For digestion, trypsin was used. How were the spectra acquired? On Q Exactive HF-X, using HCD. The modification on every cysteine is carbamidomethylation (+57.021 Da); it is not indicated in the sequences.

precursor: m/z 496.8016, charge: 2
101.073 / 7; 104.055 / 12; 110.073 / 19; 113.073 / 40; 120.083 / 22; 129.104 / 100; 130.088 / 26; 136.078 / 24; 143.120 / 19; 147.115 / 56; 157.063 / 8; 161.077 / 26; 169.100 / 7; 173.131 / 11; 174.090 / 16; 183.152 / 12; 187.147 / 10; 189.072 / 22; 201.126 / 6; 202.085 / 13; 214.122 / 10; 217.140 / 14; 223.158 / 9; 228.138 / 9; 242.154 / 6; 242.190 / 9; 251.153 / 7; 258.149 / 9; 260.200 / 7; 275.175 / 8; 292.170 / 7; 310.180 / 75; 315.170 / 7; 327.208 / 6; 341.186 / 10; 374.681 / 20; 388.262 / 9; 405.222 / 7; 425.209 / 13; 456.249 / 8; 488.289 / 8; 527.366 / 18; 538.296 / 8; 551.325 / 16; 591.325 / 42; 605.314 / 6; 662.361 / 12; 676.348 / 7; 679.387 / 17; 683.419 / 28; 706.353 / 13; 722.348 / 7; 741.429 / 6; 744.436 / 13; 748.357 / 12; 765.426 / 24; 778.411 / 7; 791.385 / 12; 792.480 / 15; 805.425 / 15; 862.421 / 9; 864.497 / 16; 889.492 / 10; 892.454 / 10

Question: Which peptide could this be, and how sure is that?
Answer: KVNLIDYK
Estimated probability: 0.99
Alternatives: none

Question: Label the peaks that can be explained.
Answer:
| m/z | ion |
|---|---|
| 129.104 | y1-18 |
| 310.180 | y2 |
| 147.115 | y1 |
| 683.419 | b6 |
| 130.088 | y1-17 |
| 765.426 | y6 |
| 136.078 | Imm-Y |
| 864.497 | y7 |
| 425.209 | y3 |
| 488.289 | precursor-17(2+) |
| 456.249 | NLID internal |
| 538.296 | y4 |
| 292.170 | y2-18 |
| 327.208 | VNL internal |
Likely co-fragmented peptide: NSLQYLQK (2+, m/z 497.28): b2 202.085, y2 275.175, b3 315.170, y3 388.262, y4 551.325, y5 679.387